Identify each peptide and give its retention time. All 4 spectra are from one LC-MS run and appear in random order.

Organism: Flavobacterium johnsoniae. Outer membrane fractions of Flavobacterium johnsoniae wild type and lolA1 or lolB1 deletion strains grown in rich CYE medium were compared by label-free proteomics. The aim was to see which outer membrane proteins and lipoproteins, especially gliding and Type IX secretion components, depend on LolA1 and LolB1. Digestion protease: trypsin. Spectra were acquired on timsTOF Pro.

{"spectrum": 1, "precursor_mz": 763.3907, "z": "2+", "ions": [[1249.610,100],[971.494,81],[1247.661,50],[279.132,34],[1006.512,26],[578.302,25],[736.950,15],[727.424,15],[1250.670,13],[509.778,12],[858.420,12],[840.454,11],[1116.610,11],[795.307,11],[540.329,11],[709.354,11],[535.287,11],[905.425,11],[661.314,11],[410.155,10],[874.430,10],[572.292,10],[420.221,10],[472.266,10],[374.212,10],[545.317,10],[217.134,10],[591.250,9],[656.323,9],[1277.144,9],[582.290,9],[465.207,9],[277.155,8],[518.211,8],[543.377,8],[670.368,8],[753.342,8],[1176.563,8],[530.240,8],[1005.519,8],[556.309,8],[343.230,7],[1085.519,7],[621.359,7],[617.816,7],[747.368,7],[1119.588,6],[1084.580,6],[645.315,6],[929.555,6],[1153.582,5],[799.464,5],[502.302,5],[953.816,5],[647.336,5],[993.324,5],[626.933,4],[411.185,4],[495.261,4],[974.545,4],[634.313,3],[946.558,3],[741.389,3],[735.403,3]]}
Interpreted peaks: {"277.155": "b(2)", "279.132": "y(2)", "374.212": "b(3)", "578.302": "b(5)", "1005.519": "y(9)", "1116.610": "b(10)", "1247.661": "b(11)", "1249.610": "y(11)"}
Top candidate: YLPFGPVKDVMPY
Reliability: 0.95
Recorded at 49.6 min

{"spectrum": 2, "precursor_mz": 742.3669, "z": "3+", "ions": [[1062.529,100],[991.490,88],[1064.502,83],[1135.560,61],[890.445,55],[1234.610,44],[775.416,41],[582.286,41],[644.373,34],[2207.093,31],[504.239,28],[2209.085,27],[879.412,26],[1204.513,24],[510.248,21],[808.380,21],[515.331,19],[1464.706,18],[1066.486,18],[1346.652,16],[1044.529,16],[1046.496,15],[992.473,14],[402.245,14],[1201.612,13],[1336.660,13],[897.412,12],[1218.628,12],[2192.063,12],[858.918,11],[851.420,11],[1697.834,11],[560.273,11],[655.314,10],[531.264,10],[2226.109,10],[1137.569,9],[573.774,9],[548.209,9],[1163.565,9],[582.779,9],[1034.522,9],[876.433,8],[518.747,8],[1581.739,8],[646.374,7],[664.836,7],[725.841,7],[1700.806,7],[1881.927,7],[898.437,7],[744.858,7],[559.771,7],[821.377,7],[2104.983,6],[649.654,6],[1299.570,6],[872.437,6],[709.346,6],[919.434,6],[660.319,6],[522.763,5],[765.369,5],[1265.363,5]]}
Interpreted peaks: {"402.245": "y(3)", "504.239": "b(10)²⁺", "510.248": "b(4)", "515.331": "y(4)", "522.763": "y(9)-H2O²⁺", "573.774": "b(12)-NH3²⁺", "582.286": "b(12)²⁺", "644.373": "y(5)", "664.836": "y(12)-H2O²⁺", "709.346": "y(13)²⁺", "725.841": "b(15)²⁺", "775.416": "y(6)", "808.380": "b(8)", "851.420": "a(9)", "872.437": "y(7)-H2O", "879.412": "b(9)", "890.445": "y(7)", "991.490": "y(8)", "1044.529": "y(9)-H2O", "1046.496": "b(11)-H2O", "1062.529": "y(9)", "1064.502": "b(11)", "1163.565": "b(12)", "1201.612": "y(11)-NH3", "1218.628": "y(11)", "1234.610": "b(13)", "1346.652": "y(12)", "1581.739": "b(16)", "1697.834": "y(17)-H2O"}
Top candidate: MIHQPSGGAQGVATDMEINLR
Reliability: 0.99
Recorded at 34.8 min

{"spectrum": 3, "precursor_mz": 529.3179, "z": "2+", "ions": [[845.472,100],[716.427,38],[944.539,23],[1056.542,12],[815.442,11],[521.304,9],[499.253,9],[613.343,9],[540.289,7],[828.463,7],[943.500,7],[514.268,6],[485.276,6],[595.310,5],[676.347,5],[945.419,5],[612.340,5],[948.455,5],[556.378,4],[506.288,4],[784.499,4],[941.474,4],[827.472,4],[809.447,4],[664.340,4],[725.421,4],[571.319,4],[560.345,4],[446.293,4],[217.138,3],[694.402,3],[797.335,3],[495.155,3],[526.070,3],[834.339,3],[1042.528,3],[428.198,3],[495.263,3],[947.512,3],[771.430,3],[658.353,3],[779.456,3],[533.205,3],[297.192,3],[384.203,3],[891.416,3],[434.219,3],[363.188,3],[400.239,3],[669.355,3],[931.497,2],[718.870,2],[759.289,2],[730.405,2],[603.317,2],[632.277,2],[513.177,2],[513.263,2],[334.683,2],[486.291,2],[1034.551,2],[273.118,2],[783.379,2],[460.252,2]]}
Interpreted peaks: {"446.293": "y(4)", "560.345": "y(5)", "595.310": "b(6)-NH3", "612.340": "b(6)", "716.427": "y(7)", "725.421": "b(7)", "827.472": "y(8)-H2O", "845.472": "y(8)", "944.539": "y(9)"}
Top candidate: IVEGVNLVSK
Reliability: 0.99
Recorded at 28.6 min

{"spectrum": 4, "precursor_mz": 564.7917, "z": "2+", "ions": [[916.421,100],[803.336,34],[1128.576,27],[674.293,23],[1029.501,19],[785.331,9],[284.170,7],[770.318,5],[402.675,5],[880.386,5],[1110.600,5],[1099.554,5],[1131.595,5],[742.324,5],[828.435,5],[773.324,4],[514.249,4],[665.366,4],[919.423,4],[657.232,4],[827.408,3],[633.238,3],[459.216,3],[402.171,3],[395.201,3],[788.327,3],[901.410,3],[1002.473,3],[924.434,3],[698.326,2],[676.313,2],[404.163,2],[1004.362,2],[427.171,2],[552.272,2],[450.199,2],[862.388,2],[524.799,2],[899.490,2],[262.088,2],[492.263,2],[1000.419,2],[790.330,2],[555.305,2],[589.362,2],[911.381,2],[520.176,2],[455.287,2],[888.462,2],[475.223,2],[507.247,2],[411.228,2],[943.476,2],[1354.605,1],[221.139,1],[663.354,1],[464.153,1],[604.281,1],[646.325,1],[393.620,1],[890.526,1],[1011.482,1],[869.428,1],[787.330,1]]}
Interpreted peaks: {"262.088": "int(C[Carbamidomethyl]T)", "284.170": "y(2)", "395.201": "y(3)-H2O", "402.171": "y(6)²⁺", "450.199": "y(7)-NH3²⁺", "455.287": "b(4)", "674.293": "y(5)", "785.331": "y(6)-H2O", "803.336": "y(6)", "916.421": "y(7)", "1029.501": "y(8)", "1128.576": "precursor"}
Top candidate: VILEC[Carbamidomethyl]TEHK
Reliability: 0.99
Recorded at 26.6 min